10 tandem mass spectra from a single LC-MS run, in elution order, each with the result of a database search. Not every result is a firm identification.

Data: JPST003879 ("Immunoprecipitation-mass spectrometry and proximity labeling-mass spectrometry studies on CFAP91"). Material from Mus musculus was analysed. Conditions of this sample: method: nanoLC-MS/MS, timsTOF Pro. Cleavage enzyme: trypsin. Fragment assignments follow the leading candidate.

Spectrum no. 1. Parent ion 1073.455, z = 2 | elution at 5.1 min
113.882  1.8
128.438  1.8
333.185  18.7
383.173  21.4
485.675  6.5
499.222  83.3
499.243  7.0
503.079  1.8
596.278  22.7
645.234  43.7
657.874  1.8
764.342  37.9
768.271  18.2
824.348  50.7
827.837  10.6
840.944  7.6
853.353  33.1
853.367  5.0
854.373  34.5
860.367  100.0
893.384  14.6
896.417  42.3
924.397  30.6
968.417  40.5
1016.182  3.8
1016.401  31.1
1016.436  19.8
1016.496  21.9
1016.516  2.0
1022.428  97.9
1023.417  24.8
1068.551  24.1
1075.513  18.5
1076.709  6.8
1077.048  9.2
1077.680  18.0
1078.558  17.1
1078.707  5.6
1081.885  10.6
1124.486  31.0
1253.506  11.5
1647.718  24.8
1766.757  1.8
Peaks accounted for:
764.342 → y8
893.384 → y9 +E
1022.428 → y10 +E
1647.718 → y16
824.348 → y16++
1016.436 → y20++
499.222 → b5
596.278 → b6 +P
853.367 → b8 +QE
924.397 → b9 +A
1124.486 → b11 +EA
1253.506 → b12 +E
896.417 → a9
First choice: [+57.0215]-GPSEAPQEAEAEEGATSDGEK - tentative
Measured neutral mass: 2144.895 Da

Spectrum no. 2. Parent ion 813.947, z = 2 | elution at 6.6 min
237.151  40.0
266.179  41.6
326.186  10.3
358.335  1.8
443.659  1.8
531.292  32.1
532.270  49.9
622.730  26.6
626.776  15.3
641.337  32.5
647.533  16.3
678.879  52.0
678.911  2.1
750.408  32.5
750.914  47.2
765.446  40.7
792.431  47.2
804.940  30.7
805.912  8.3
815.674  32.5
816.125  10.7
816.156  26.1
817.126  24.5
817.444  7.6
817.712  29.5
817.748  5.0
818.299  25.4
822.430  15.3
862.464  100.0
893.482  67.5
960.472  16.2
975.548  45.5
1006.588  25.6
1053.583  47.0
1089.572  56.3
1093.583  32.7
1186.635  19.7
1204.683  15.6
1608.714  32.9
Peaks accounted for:
862.464 → y7
975.548 → y8 +I
1089.572 → y9 +N
893.482 → b8
1093.583 → b10 +LS
804.940 → precursor-H2O++
First choice: HVSTLNIQLSD[+57.0215]SKK - speculative; else HVSTLNIQLSDSK[+57.0215]K - speculative
Measured neutral mass: 1625.879 Da

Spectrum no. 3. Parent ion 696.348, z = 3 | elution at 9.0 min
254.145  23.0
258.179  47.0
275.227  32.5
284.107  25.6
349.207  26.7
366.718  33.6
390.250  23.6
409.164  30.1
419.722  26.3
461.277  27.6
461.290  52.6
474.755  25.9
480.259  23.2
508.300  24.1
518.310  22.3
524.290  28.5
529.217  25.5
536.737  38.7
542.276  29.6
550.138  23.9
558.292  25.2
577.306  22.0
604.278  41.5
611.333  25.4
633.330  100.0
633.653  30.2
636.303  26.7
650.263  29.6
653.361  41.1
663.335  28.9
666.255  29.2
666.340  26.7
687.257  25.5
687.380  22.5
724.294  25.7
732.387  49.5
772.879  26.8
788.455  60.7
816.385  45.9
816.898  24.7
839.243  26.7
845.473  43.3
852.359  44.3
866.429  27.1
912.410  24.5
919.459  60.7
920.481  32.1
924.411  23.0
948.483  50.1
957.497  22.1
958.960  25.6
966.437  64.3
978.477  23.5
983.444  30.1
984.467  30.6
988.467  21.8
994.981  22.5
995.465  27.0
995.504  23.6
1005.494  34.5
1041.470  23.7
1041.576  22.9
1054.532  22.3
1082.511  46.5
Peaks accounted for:
461.277 → y4
633.330 → y5 +D[+57.0215]
732.387 → y6 +V
845.473 → y7 +L
1005.494 → y8 +C[+57.0215]
772.879 → y13++
816.385 → y14++ +S
958.960 → y16++ +WV
983.444 → b9
1082.511 → b10 +V
258.179 → y2-NH3
988.467 → y8-NH3
1054.532 → a10
First choice: VAWVSHDSTVC[+57.0215]LVD[+57.0215]ADKK - tentative; else VAWVSHDSTVC[+57.0215]LVDAD[+57.0215]KK - speculative
Measured neutral mass: 2086.022 Da

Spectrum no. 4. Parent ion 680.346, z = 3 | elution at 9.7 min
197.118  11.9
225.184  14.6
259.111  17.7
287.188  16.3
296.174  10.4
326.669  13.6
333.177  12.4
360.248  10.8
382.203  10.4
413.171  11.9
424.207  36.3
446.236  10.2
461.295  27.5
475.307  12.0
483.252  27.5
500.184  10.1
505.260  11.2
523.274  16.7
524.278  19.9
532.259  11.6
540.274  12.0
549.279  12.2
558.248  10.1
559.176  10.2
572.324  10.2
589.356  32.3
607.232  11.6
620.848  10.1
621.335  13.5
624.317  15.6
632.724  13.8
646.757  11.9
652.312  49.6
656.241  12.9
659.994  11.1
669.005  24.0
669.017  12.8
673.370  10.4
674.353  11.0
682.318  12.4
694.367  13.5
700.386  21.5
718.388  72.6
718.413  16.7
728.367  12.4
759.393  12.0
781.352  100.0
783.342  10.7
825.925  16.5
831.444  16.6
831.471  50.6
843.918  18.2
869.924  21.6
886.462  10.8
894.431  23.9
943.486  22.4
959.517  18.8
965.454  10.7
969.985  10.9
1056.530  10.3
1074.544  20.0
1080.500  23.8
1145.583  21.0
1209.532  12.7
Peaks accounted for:
718.388 → y5
831.471 → y6 +L
959.517 → y7 +Q
1074.544 → y8 +D
1145.583 → y9 +A
694.367 → y11++ +EL
652.312 → b6
781.352 → b7 +E
894.431 → b8 +L
965.454 → b9 +A
1080.500 → b10 +D
572.324 → y4-NH3
700.386 → y5-H2O
1056.530 → y8-H2O
620.848 → y10-H2O++
621.335 → y10-NH3++
505.260 → b5-H2O
674.353 → precursor-H2O+++
First choice: HSQAVEELADQLEQTK[+57.0215]R - speculative; else HSQAVEELADQLE[+57.0215]QTKR - speculative
Measured neutral mass: 2038.016 Da

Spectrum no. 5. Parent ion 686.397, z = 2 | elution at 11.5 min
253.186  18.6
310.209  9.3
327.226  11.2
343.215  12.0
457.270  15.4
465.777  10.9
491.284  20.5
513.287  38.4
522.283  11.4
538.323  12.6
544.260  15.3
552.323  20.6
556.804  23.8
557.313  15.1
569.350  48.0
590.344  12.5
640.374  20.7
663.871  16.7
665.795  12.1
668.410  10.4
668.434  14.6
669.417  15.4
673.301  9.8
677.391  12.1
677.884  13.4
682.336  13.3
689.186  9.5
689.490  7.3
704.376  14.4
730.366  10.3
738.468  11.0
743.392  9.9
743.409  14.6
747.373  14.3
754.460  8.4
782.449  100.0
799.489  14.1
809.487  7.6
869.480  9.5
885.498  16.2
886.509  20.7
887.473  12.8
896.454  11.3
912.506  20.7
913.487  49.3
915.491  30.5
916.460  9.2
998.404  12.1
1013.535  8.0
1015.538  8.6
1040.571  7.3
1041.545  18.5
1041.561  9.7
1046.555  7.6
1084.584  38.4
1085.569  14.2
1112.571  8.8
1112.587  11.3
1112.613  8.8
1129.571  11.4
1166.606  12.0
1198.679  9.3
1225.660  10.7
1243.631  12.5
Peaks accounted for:
590.344 → y5
704.376 → y6 +N
569.350 → b4
668.410 → b5 +V
782.449 → b6 +N
913.487 → b7 +M
1041.545 → b8 +Q
1112.587 → b9 +A
556.804 → b9++
1225.660 → b10 +L
552.323 → b4-NH3
896.454 → b7-NH3
754.460 → a6
885.498 → a7
677.391 → precursor-H2O++
677.884 → precursor-NH3++
First choice: [+57.0215]-LRLEVNMQALK - tentative; else LRLE[+57.0215]VNMQALK - speculative
Measured neutral mass: 1370.779 Da

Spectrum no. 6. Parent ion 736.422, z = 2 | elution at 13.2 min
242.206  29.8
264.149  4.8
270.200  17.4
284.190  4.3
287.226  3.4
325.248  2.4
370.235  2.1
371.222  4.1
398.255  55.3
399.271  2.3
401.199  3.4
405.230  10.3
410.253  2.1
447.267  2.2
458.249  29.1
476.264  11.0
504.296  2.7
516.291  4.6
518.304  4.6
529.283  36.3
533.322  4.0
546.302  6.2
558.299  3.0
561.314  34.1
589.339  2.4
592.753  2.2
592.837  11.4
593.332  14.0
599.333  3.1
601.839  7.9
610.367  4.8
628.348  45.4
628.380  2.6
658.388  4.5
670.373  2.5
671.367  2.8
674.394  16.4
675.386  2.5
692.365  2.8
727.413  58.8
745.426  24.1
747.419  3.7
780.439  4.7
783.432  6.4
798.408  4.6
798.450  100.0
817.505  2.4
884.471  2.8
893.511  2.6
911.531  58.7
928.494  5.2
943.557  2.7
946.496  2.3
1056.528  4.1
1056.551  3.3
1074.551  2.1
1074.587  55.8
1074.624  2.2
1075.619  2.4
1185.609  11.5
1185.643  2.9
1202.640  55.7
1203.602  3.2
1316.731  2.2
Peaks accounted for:
529.283 → y5
628.348 → y6 +V
727.413 → y7 +V
798.450 → y8 +A
911.531 → y9 +L
1074.587 → y10 +Y
1202.640 → y11 +Q
601.839 → y11++
674.394 → b5
745.426 → b6 +A
943.557 → b8 +VV
780.439 → y8-H2O
893.511 → y9-H2O
447.267 → y9-H2O++
1185.643 → y11-NH3
First choice: [+57.0215]-VIQYLAVVASSHK - tentative
Measured neutral mass: 1470.829 Da

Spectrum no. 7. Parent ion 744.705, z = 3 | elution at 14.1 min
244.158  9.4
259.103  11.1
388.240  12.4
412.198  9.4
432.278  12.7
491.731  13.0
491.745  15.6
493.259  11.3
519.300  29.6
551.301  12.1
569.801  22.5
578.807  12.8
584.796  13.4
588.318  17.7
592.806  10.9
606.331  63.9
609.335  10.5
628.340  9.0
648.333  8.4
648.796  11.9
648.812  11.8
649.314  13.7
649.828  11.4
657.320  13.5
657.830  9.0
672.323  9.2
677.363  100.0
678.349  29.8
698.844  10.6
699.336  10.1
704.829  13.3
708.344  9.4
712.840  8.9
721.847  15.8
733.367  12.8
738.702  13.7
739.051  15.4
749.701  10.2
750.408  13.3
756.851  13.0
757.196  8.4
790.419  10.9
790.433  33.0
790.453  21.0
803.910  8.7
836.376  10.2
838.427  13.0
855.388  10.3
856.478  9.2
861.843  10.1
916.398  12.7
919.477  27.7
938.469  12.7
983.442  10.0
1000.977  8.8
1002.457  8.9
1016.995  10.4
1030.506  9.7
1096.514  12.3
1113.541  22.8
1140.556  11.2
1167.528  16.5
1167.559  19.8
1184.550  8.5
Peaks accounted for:
606.331 → y6
677.363 → y7 +A
790.433 → y8 +L
919.477 → y9 +E
838.427 → y15++
1016.995 → y18++ +DLE
1113.541 → b9
657.320 → b11++ +AE
721.847 → b12++ +E
1000.977 → b18++
588.318 → y6-H2O
1030.506 → y10-H2O
983.442 → b8-NH3
491.731 → b8-H2O++
1096.514 → b9-NH3
1167.559 → b10-NH3
648.796 → b11-NH3++
712.840 → b12-H2O++
738.702 → precursor-H2O+++
First choice: QADLEKEE[+57.0215]LAEELASSLSGR - speculative; else QADLEKE[+57.0215]ELAEELASSLSGR - speculative; else QADLEK[+57.0215]EELAEELASSLSGR - speculative
Measured neutral mass: 2231.093 Da

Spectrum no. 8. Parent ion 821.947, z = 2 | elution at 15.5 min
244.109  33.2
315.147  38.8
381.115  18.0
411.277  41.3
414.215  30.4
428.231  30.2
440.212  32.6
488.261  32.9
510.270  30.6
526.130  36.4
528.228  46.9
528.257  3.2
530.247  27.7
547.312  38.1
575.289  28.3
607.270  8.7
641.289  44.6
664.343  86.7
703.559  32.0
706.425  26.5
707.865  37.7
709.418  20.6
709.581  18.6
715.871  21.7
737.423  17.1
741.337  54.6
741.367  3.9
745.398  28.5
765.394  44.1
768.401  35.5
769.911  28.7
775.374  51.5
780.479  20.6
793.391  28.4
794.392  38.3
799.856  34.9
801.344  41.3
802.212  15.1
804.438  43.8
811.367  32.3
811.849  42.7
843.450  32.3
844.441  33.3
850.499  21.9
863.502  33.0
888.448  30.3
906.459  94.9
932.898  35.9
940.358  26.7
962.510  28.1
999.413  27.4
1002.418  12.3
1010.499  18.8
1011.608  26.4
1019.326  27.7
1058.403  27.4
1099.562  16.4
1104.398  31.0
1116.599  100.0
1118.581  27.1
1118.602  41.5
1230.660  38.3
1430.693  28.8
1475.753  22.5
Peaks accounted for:
664.343 → y6
793.391 → y7 +E
906.459 → y8 +L
510.270 → y9++ +L
1116.599 → y10 +P
1230.660 → y11 +N
715.871 → y13++ +EA
765.394 → y14++ +V
737.423 → b7
850.499 → b8 +L
775.374 → y7-H2O
888.448 → y8-H2O
1099.562 → y10-NH3
962.510 → b9-NH3
709.418 → a7
First choice: IVEANPLLEAFGNAK[+57.0215] - speculative
Measured neutral mass: 1641.879 Da

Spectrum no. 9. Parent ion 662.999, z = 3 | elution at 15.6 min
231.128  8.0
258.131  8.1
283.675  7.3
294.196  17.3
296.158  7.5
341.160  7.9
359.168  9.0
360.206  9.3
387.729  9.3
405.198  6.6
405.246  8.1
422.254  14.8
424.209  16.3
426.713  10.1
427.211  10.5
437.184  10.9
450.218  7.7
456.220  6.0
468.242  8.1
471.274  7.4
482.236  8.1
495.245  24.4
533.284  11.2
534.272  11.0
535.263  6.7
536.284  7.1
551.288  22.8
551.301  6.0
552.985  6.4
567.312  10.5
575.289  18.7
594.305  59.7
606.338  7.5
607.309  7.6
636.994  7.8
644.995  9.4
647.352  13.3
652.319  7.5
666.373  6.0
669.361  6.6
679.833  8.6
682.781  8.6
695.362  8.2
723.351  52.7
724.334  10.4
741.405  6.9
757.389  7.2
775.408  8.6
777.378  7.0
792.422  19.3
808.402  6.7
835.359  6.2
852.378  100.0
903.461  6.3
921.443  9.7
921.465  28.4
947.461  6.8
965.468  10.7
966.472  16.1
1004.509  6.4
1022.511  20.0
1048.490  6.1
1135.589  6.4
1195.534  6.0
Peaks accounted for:
551.288 → y4
792.422 → y6 +QL
921.465 → y7 +E
1022.511 → y8 +T
1135.589 → y9 +L
594.305 → b5
723.351 → b6 +E
852.378 → b7 +E
965.468 → b8 +L
647.352 → y5-NH3
775.408 → y6-NH3
903.461 → y7-H2O
1004.509 → y8-H2O
835.359 → b7-NH3
947.461 → b8-H2O
1048.490 → b9-H2O
First choice: [+57.0215]-HTQAVEELTEQLEQFK - speculative; else H[+57.0215]TQAVEELTEQLEQFK - speculative
Measured neutral mass: 1985.975 Da

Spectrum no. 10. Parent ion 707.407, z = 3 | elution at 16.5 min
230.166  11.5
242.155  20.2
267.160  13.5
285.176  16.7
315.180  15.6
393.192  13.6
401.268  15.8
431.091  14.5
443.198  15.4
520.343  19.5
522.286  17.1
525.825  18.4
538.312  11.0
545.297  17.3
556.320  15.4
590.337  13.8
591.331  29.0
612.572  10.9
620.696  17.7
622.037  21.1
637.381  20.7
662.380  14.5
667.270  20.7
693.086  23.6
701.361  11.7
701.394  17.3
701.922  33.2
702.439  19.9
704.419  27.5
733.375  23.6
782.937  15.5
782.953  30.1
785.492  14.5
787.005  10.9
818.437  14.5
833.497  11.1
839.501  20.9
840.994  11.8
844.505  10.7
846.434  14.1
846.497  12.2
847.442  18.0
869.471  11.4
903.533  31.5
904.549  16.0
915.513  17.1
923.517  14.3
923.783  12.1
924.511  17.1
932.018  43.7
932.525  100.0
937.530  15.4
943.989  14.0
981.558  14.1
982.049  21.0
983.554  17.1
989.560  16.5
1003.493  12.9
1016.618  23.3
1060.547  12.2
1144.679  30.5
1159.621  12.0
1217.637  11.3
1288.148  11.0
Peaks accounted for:
591.331 → y5
704.419 → y6 +L
903.533 → y8 +AK
1016.618 → y9 +L
1144.679 → y10 +Q
637.381 → y11++ +E
782.953 → y13++ +YK
839.501 → y14++ +L
932.018 → y16++ +GQ
981.558 → y17++ +V
556.320 → b5
1217.637 → b10
923.517 → y16-NH3++
701.361 → b6-H2O
701.394 → precursor-H2O+++
First choice: [+57.0215]-TVGQLYKEQLAKLMATLR - good
Modified residues: carbamidomethylation on the N-terminus
Measured neutral mass: 2119.199 Da